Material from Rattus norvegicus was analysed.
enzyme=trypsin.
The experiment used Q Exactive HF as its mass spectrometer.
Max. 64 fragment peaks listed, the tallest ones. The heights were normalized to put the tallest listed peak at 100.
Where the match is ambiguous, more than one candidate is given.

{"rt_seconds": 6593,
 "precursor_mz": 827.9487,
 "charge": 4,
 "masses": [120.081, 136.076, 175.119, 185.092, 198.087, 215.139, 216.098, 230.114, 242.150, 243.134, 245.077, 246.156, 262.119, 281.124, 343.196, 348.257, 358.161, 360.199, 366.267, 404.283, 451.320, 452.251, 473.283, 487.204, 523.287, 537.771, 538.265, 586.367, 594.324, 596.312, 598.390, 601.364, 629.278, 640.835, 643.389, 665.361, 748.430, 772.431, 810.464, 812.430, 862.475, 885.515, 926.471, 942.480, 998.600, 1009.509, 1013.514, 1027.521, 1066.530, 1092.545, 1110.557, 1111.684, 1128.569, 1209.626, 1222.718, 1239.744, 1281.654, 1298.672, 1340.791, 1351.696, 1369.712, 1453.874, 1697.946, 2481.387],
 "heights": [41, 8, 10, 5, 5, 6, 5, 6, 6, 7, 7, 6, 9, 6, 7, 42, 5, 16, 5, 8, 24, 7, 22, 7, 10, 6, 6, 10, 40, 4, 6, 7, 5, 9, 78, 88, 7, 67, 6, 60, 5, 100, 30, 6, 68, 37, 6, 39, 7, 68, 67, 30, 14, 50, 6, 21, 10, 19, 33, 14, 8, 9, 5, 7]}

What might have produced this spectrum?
{"[+304.2071]-M[+15.9949]AAAFNTTVAALEDELTQLILEGLINAR": "very high"}

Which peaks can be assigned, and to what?
y8 885.515, b4 665.361, y6 643.389, y9 998.600, b8-H2O 1110.557, y7 772.431, b5 812.430, b9-H2O 1209.626, immonium F 120.081, b3 594.324, b7 1027.521, b7-H2O 1009.509, y12 1340.791, y10 1111.684, b6 926.471, y4 473.283, y11 1239.744, b10 1298.672, y3 360.199, b11-H2O 1351.696, b8 1128.569, b2 523.287, b10-NH3 1281.654, y1 175.119, y5 586.367, int. FN 262.119, y13 1453.874, b11 1369.712, b5-CH4SO 748.430, int. LE 243.134, int. ED 245.077, b1 452.251, b4-CH4SO 601.364, int. LTQ 343.196, int. LEDE 487.204, y2 246.156, y11-NH3 1222.718, int. TQ 230.114, int. QL 242.150, int. LT 215.139, int. NT 216.098, int. LED 358.161, y15 1697.946, int. NT-H2O 198.087, b6-CH4SO 862.475

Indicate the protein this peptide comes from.
G protein pathway suppressor 1 (Gps1, A0ABK0M6P2), residues 433 to 460.